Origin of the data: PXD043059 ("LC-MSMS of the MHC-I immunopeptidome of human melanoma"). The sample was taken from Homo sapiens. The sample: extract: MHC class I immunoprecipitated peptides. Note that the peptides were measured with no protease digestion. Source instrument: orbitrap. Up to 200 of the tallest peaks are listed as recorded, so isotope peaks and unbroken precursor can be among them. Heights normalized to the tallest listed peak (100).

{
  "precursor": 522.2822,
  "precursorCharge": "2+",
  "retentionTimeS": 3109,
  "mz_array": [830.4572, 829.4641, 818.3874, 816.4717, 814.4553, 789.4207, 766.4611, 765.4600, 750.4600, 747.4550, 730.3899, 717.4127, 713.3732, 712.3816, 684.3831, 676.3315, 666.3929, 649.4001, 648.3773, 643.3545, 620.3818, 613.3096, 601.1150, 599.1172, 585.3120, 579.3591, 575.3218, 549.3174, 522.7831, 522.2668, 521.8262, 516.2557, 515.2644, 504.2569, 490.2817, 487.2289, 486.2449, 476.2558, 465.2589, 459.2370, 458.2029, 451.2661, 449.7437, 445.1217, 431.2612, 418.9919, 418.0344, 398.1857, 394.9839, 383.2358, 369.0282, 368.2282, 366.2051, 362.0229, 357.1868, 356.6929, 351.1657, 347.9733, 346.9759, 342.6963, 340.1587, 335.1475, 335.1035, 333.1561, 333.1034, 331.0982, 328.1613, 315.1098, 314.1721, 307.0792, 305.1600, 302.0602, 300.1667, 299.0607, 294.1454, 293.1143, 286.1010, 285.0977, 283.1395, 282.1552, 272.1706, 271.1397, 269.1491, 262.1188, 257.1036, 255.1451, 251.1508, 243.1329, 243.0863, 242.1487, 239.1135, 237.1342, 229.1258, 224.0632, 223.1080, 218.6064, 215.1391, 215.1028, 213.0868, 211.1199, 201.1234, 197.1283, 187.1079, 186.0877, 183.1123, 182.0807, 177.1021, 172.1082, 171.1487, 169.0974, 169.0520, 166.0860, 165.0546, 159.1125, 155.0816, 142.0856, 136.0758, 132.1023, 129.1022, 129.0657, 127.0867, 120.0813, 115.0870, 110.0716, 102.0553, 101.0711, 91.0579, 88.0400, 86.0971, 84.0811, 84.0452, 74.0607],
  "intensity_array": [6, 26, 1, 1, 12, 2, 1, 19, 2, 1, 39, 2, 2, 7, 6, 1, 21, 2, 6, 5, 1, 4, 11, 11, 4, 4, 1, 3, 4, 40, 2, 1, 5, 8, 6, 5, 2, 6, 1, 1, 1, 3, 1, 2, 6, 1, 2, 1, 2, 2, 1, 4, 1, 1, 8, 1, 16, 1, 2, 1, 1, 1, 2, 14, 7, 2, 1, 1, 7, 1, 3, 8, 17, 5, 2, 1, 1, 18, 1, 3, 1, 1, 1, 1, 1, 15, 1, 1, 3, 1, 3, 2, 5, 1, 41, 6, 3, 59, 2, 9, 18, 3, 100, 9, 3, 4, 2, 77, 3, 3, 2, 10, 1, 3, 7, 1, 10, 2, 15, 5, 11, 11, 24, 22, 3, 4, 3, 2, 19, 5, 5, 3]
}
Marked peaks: imm K-NH3 (84.0811), imm L/I (86.0971), a1 (88.0400), imm H (110.0716), a2 (187.1079), b2 (215.1028), y2-H2O (237.1342), y2 (255.1451), b3 (314.1721), y6-H2O(2+) (356.6929), y6-NH3(2+) (357.1868), y3 (368.2282), int. M[+15.9949]LH (398.1857), y4-CH4SO (451.2661), int. SKM[+15.9949]L (476.2558), precursor-CH4SO(2+) (490.2817), y4 (515.2644), y5-CH4SO (579.3591), y5 (643.3545), y6-CH4SO (666.3929), b6 (676.3315), y6-H2O (712.3816), y6-NH3 (713.3732), y6 (730.3899), y7-CH4SO (765.4600), y7-CH4SO isotope (766.4611), b7 (789.4207), y7 (829.4641)
Assignment: DVVSKM[+15.9949]LHV 0.99
Modified residues: oxidation on M6; Elemental formula: C45H78N12O14S; Calculated mass: 1042.5481 Da; Matched intensity: 40%; Bonds covered: 6 of 8; Protein: Ribosomal protein S6 kinase alpha-2 (RPS6KA2, Q15349); Protein's organism: Homo sapiens; Residues the ladder does not order: D1-V2, H8-V9